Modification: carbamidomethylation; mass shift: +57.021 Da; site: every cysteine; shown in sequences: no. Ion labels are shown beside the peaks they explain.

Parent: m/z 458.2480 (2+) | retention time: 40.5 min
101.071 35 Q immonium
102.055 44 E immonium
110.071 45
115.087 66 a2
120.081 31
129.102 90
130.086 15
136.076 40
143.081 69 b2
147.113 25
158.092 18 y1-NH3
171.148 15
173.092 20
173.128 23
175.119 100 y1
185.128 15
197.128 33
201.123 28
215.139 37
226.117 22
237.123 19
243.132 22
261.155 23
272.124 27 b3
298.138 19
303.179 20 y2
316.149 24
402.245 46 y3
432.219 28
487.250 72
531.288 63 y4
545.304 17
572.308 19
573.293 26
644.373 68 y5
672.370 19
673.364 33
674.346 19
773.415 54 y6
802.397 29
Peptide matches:
1. AAELEVQR: very strong
PTMs: none
Formula: C38H66N12O14
Mass error: -0.8 ppm
Explained intensity: 43%
Backbone bonds with an ion: 6 of 7
Source protein: Periplakin (Ppl, Q9R269)
Protein's organism: Mus musculus

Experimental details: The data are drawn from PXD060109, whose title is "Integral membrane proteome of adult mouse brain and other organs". The origin of the sample is Mus musculus. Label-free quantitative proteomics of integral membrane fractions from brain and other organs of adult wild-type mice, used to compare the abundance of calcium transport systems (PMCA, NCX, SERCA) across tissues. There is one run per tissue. Sample conditions: genotype: wild type; material: lung; extract: integral membrane fraction (carbonate-extracted); time: adult. The protease used was trypsin.